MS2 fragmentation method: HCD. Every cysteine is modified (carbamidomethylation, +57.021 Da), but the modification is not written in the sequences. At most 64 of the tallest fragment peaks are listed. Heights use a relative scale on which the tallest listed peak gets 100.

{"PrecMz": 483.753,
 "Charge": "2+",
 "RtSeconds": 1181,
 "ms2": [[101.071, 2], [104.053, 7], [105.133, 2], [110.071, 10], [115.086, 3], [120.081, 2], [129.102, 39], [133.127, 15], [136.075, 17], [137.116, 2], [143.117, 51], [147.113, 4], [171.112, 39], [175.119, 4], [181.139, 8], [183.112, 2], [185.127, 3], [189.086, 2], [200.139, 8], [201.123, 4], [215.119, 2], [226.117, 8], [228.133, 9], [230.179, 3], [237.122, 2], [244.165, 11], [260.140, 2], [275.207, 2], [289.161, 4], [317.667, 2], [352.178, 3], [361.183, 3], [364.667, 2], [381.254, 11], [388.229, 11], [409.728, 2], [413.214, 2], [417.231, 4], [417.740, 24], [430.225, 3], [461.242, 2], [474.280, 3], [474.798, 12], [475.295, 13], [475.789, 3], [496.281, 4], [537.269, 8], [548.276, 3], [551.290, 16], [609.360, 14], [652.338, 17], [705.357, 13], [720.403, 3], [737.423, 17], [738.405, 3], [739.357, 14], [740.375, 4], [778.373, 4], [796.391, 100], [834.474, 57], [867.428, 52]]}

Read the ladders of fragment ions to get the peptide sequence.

The precursor has m/z 483.753 and charge 2+, which gives a neutral mass of 965.491 Da.

Start at 19.018 (water plus a proton) and follow the y series from the C-terminus:
y1 175.119: +156.101 = R
y2 289.161: +114.042 = N
y3 388.229: +99.068 = V
y4 551.290: +163.061 = Y
y5 652.338: +101.048 = T
y7 796.391: +144.053 = perhaps G + S (order unknown)
y8 867.428: +71.037 = A
Going from the last y ion to the whole peptide (MH+): 99.07 = V

b ladder (N-terminus first), start = proton (1.007):
b2 171.112: +170.105 = perhaps A + V, or G + L/I (order unknown)
b3 228.133: +57.021 = G

b 228.133 plus y 652.338 differs from the neutral mass plus two protons by 87.03 = S

The peptide comes out as VAGSTYVNR, calculated mass 965.493 Da.

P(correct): 99%
Ion assignments: 175.119 = y1; 289.161 = y2; 388.229 = y3; 551.290 = y4; 652.338 = y5; 796.391 = y7; 867.428 = y8; 171.112 = b2; 228.133 = b3; 317.667 = y5-H2O^2; 361.183 = y6-H2O^2; 778.373 = y7-H2O; 143.117 = a2; 200.139 = a3; 189.086 = internal-ST; 136.075 = imm. Y